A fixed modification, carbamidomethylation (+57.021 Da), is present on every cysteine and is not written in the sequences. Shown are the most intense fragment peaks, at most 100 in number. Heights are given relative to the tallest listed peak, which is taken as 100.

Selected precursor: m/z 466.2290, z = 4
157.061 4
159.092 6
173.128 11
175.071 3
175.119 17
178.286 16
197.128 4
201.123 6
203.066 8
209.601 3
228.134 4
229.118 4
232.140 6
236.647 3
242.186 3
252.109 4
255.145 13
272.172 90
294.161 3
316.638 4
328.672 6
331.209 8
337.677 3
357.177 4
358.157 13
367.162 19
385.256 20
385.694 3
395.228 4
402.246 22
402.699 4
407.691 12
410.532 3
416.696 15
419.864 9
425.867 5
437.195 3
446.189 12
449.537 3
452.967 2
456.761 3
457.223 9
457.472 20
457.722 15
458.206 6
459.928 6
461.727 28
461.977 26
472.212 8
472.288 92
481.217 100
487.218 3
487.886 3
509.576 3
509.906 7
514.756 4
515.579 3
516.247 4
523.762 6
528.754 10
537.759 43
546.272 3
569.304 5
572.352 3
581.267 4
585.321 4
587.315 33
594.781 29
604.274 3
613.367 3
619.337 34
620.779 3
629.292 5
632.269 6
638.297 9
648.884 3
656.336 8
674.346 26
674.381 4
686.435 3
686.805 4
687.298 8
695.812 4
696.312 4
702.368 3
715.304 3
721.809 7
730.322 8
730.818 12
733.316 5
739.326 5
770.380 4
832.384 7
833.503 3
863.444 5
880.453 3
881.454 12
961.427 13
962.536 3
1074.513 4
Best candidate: HNGHWTVELNSDSIPR, 99%
Mods: none | Precursor error: +0.1 ppm | Explained intensity: 74% | Cleavages seen: 13 of 15 | From protein: RNA polymerase sigma-54 factor (rpoN, P24255) | Protein positions: 281-296
What each peak is: 481.217 = b8++, 472.288 = y4, 272.172 = y2, 537.759 = b9++, 587.315 = y5, 594.781 = b10++, 461.727 = precursor-H2O++++, 674.346 = y6, 461.977 = precursor-NH3++++, 385.256 = y3, 367.162 = b6++, 175.119 = y1, 416.696 = b7++, 961.427 = b8, 255.145 = y2-NH3, 358.157 = b6-H2O++, 407.691 = b7-H2O++, 446.189 = b4, 730.818 = b13-NH3++, 173.128 = int(TV-CO), 528.754 = b9-H2O++, 638.297 = b11++, 472.212 = b8-H2O++, 656.336 = y6-H2O, 730.322 = b13-H2O++, 687.298 = b12-NH3++, 203.066 = int(SD), 832.384 = b7, 201.123 = int(TV), 328.672 = y6-H2O++, 159.092 = imm W, 632.269 = b5, 425.867 = b11+++, 629.292 = b11-H2O++, 569.304 = y5-H2O, 739.326 = b13++, 733.316 = b6, 357.177 = int(ELN), 252.109 = b2, 516.247 = int(WTVE), 228.134 = y4-NH3++, 696.312 = b12++ isotope, 316.638 = b5++, 229.118 = int(VE), 1074.513 = b9, 770.380 = y7-H2O, 686.805 = b12-H2O++, 695.812 = b12++, 337.677 = y6++, 294.161 = y5++, 175.071 = int(SD-CO), 385.694 = y7-H2O++, 604.274 = a5, 236.647 = y4++, 715.304 = b6-H2O

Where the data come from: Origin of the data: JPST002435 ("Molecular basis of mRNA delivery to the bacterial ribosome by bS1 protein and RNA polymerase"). Sample from Escherichia coli. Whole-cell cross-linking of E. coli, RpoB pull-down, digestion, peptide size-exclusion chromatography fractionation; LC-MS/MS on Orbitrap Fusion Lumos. Sample conditions: fraction: peptide SEC fraction 11. Protein cleavage by trypsin. Spectra from Orbitrap Fusion Lumos.